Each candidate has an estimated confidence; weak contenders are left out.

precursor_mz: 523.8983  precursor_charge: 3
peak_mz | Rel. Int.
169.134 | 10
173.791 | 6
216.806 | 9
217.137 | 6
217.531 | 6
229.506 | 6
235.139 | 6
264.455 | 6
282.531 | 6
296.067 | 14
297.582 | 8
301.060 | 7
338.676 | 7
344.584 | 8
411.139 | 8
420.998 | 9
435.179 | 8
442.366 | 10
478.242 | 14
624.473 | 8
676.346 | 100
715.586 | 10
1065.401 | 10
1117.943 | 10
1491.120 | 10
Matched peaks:
y_5	676.346
y_5^2	338.676
Interpretation: WMDM(ox)SNLPQEFR (confidence 30%); else WM(ox)DMSNLPQEFR (confidence 25%)
Same sequence; the site is what is uncertain.

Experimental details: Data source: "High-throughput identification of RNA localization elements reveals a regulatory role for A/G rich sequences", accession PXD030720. Source species: Mus musculus. Experimental condition: material: RNA pull-down eluate from differentiated neuronal cell lysate; extract: desthiobiotinylated RNA affinity purification. Proteolysis was carried out with trypsin. MS used: Q Exactive HF. Fragment m/z values are singly charged equivalents where a charge could be assigned, and as recorded otherwise.